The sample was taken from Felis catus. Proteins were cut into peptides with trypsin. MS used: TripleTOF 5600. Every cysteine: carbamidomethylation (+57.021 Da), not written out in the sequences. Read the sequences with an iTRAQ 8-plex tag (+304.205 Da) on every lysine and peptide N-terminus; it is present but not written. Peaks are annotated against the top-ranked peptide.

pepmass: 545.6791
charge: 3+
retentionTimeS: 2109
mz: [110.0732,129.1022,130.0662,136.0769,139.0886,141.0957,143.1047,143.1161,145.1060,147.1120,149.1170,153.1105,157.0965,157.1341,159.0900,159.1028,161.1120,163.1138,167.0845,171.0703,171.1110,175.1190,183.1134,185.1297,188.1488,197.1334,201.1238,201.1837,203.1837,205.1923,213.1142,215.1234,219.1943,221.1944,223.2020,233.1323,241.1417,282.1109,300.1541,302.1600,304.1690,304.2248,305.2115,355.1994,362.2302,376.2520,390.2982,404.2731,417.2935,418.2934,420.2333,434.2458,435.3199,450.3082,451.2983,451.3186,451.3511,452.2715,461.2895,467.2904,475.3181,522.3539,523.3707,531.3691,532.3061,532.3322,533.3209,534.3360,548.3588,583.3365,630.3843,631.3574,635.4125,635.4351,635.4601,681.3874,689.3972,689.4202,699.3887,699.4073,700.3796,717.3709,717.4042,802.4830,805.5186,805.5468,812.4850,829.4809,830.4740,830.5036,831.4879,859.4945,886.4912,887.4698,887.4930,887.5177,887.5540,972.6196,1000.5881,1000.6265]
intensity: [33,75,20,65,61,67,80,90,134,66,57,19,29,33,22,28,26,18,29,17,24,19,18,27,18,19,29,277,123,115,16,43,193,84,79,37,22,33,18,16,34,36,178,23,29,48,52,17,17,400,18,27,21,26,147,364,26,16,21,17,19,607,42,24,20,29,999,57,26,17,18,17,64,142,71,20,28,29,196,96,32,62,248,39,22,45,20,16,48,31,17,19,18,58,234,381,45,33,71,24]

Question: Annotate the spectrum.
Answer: [(143.1161, "int. LG-CO"), (157.1341, "int. IA-CO"), (171.1110, "int. LG"), (183.1134, "int. SL-H2O"), (185.1297, "int. IA"), (201.1238, "int. SL"), (305.2115, "cleaved tag"), (355.1994, "int. PSLG"), (390.2982, "a1"), (418.2934, "b1"), (451.2983, "y6-NH3²⁺"), (451.3186, "y1"), (522.3539, "y2"), (533.3209, "b2"), (630.3843, "b3"), (635.4351, "y3"), (699.3887, "b4-H2O"), (717.4042, "b4"), (805.5468, "y5"), (812.4850, "b5-H2O"), (830.5036, "b5"), (887.5177, "b6"), (1000.5881, "b7")]

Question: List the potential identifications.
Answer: IDPSLGIIAK [0.99]

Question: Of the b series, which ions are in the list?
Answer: b1, b2, b3, b4, b5, b6 and b7.

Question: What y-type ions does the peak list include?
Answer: y1, y2, y3 and y5.

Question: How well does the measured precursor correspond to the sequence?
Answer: The deviation from the calculated m/z of 545.6815 is -4.5 ppm.

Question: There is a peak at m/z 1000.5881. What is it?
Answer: m/z 1000.5881 is b7: the first 7 residues (IDPSLGI), charge 1+.